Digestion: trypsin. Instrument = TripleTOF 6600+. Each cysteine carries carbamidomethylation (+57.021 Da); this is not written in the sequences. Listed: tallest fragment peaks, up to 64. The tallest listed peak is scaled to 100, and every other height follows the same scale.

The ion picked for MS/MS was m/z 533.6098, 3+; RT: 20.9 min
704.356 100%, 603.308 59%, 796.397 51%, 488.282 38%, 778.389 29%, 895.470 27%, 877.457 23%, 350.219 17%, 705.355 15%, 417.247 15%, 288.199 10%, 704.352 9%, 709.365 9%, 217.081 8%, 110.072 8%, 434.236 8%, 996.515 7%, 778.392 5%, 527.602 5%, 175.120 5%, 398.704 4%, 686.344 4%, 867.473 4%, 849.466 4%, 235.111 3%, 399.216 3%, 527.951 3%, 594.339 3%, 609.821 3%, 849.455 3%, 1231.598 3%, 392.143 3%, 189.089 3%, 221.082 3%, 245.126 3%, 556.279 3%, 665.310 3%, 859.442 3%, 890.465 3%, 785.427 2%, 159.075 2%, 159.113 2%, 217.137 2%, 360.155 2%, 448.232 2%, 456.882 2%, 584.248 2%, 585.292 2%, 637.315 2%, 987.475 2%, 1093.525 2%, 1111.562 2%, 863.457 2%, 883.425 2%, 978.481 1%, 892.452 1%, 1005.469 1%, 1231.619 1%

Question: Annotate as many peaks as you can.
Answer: 175.120 -> y1 | 288.199 -> y2 | 417.247 -> y3 | 488.282 -> y4 | 603.308 -> y5 | 704.356 -> y6 | 890.465 -> y8 | 1005.469 -> y9 | 350.219 -> b3 | 594.339 -> b5 | 709.365 -> b6 | 796.397 -> b7 | 398.704 -> b7++ | 895.470 -> b8 | 448.232 -> b8++ | 996.515 -> b9 | 1111.562 -> b10 | 556.279 -> b10++ | 585.292 -> y5-H2O | 686.344 -> y6-H2O | 785.427 -> y7-H2O | 987.475 -> y9-H2O | 1231.598 -> y11-H2O | 778.389 -> b7-H2O | 877.457 -> b8-H2O | 1093.525 -> b10-H2O | 867.473 -> a8 | 527.602 -> parent-H2O+++ | 217.081 -> int(TD) | 245.126 -> int(PF) | 360.155 -> int(PFD) | 110.072 -> imm H | 705.355 -> y6 isotope

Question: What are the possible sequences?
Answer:
- VLHPFDSVTDAEIR [0.99]

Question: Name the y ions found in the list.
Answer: y1, y2, y3, y4, y5, y6, y8 and y9.

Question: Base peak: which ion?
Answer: m/z 704.356 is labelled y6, which refers to the last 6 residues (TDAEIR), charge 1+.

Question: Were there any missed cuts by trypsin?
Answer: No.

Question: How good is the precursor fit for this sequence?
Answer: The error is -1.5 ppm, given a calculated m/z of 533.6106.